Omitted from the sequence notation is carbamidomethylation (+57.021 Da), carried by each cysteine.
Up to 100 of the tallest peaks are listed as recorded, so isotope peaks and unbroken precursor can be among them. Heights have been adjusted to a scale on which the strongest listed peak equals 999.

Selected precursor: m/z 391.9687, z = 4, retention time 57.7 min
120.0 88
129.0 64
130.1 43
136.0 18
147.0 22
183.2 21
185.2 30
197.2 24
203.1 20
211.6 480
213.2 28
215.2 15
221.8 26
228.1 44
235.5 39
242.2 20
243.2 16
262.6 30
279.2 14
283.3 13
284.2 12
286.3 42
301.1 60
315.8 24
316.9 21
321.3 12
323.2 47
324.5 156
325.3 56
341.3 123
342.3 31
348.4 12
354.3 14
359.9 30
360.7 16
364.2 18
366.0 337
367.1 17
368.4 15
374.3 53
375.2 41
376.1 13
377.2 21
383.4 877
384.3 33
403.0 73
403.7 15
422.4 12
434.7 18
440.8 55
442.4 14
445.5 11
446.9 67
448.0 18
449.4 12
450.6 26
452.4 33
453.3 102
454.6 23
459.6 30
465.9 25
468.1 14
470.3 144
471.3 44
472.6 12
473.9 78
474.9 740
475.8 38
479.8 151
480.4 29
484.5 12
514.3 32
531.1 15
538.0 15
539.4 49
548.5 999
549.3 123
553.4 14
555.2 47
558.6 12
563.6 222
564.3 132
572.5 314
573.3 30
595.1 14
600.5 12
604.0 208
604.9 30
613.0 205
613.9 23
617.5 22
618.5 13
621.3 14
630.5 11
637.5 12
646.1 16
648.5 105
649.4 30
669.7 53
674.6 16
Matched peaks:
y8++: 548.5
y7++: 474.9
y3++: 211.6
y8+++: 366.0
b9++: 572.5
y9-H2O++: 604.0
y9++: 613.0
y11+++: 479.8
b4+: 470.3
b3+: 341.3
y5+: 648.5
b4-NH3+: 453.3
immonium F: 120.0
b2+: 228.1
b4+ isotope: 471.3
y5+ isotope: 649.4
b5+: 617.5
y1+: 147.0
Proposed peptides: {"KVLEFYHPEFKK": "near certain"}
PTMs: none; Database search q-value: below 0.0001; Source protein: UPF0473 protein NWMN_1516 (NWMN_1516, A6QHF6); Residues: 33-44; Species: Staphylococcus aureus

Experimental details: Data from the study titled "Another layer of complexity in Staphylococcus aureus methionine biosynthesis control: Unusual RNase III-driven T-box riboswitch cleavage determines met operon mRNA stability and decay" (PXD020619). Organism: Staphylococcus aureus subsp. aureus str. Newman. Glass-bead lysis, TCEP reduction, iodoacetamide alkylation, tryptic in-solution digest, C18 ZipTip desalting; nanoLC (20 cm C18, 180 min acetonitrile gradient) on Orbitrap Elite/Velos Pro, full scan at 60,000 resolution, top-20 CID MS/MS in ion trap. Digestion: trypsin. How were the ions fragmented? By CID. MS2 resolution: low (0.5 m/z tolerance).